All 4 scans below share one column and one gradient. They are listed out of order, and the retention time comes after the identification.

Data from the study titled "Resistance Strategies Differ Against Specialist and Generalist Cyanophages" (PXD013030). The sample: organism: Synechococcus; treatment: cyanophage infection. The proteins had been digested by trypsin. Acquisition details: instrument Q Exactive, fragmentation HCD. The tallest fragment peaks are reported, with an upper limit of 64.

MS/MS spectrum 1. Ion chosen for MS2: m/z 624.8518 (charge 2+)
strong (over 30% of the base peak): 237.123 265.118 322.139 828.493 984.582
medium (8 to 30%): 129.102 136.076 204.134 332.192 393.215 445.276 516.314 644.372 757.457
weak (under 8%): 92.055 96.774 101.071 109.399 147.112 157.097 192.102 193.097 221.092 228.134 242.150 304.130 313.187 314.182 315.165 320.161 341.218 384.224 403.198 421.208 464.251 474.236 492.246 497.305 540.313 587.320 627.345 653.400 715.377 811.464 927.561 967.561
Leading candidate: TYGVALQALQGK
How sure: secure
Competing matches: none found
Ions assigned: [(237.123, "a2"), (984.582, "y10"), (828.493, "y8"), (322.139, "b3"), (265.118, "b2"), (757.457, "y7"), (644.372, "y6"), (332.192, "y3"), (516.314, "y5"), (204.134, "y2"), (393.215, "a4"), (129.102, "y1-H2O"), (445.276, "y4"), (136.076, "imm(Y)"), (101.071, "imm(Q)"), (627.345, "y6-NH3"), (927.561, "y9"), (313.187, "internal-ALQ"), (228.134, "internal-GVA"), (315.165, "y3-NH3"), (314.182, "y3-H2O"), (421.208, "b4"), (474.236, "b5-H2O"), (384.224, "internal-ALQA"), (157.097, "internal-GV"), (304.130, "b3-H2O"), (242.150, "internal-LQ"), (221.092, "internal-YG"), (587.320, "b6-H2O"), (193.097, "internal-YG-CO"), (320.161, "internal-YGV"), (403.198, "b4-H2O"), (811.464, "y8-NH3"), (492.246, "b5"), (147.112, "y1"), (715.377, "b7-H2O"), (967.561, "y10-NH3"), (341.218, "internal-GVAL"), (464.251, "a5")]
Elution time: 136.0 minutes

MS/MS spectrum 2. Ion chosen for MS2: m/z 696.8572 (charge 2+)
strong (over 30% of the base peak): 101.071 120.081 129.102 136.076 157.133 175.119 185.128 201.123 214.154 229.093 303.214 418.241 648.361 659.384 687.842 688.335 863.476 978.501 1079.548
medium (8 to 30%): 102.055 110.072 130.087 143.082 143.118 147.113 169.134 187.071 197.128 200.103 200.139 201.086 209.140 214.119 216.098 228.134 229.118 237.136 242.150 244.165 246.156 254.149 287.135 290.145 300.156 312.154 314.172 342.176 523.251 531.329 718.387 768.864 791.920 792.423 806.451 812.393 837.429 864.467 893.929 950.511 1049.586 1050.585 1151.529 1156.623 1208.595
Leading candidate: LAETDGFQLGSVR
How sure: secure
Competing matches: none found
Ions assigned: [(185.128, "b2"), (157.133, "a2"), (175.119, "y1"), (120.081, "imm(F)"), (418.241, "y4"), (1079.548, "y10"), (863.476, "y8"), (978.501, "y9"), (659.384, "y6"), (101.071, "imm(Q)"), (531.329, "y5"), (1208.595, "y11"), (102.055, "imm(E)"), (314.172, "b3"), (806.451, "y7")]
Elution time: 136.5 minutes

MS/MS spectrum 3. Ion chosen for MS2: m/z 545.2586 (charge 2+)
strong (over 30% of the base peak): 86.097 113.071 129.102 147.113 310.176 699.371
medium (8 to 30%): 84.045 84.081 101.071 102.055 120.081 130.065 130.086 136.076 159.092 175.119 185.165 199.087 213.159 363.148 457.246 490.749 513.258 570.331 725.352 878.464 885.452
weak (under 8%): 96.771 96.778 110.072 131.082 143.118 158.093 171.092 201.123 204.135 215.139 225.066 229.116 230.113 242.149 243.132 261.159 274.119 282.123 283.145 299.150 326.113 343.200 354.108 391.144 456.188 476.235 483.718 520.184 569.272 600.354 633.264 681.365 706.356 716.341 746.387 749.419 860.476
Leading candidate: (+57.02)-M(+15.99)WEIFYK
How sure: probable
Competing matches: none found
Ions assigned: [(86.097, "imm(L/I)"), (129.102, "y1-H2O"), (147.113, "y1"), (310.176, "y2"), (699.371, "y5"), (136.076, "imm(Y)"), (513.258, "precursor-CH4SO 2+"), (84.081, "imm(K-NH3)"), (130.086, "y1-NH3"), (457.246, "y3"), (120.081, "imm(F)"), (570.331, "y4"), (159.092, "imm(W)"), (363.148, "a2"), (885.452, "y6"), (102.055, "imm(E)"), (84.045, "imm(E-H2O)"), (520.184, "b3"), (716.341, "b5-CH4SO"), (243.132, "internal-EI"), (633.264, "b4"), (681.365, "y5-H2O"), (391.144, "b2"), (456.188, "b3-CH4SO"), (569.272, "b4-CH4SO"), (261.159, "internal-IF"), (215.139, "internal-EI-CO")]
Elution time: 160.4 minutes

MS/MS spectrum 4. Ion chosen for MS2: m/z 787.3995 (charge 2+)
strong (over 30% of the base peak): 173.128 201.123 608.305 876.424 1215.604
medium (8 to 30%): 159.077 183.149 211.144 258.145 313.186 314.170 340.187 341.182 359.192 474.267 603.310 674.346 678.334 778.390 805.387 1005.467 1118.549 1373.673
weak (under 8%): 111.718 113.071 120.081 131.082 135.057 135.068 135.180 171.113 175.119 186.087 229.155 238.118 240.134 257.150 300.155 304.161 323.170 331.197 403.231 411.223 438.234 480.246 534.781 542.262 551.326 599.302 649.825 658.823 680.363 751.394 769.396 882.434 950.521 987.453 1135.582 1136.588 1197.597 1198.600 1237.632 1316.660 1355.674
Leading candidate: SLGTPLEAMAEAVRE
How sure: secure
Competing matches: none found
Ions assigned: [(1215.604, "y11"), (608.305, "y11 2+"), (173.128, "a2"), (201.123, "b2"), (876.424, "y8"), (1005.467, "y9"), (258.145, "b3"), (805.387, "y7"), (674.346, "y6"), (359.192, "b4"), (1373.673, "y13"), (183.149, "internal-PL-CO"), (341.182, "b4-H2O"), (678.334, "y13-H2O 2+"), (1118.549, "y10"), (340.187, "internal-PLE"), (211.144, "internal-PL"), (159.077, "internal-GT"), (314.170, "internal-LEA"), (474.267, "y4"), (603.310, "y5"), (778.390, "precursor-H2O 2+"), (304.161, "y2"), (411.223, "internal-PLEA"), (331.197, "a4"), (131.082, "internal-GT-CO"), (542.262, "internal-PLEAM"), (403.231, "y3"), (599.302, "y11-H2O 2+"), (680.363, "b7-H2O"), (658.823, "y12 2+"), (438.234, "b5-H2O"), (751.394, "b8-H2O"), (987.453, "y9-H2O"), (649.825, "y12-H2O 2+"), (1316.660, "y12"), (1198.600, "y11-H2O 13C"), (1355.674, "y13-H2O"), (1197.597, "y11-H2O"), (882.434, "b9-H2O"), (300.155, "internal-EAV"), (240.134, "b3-H2O"), (171.113, "internal-LG")]
Elution time: 195.9 minutes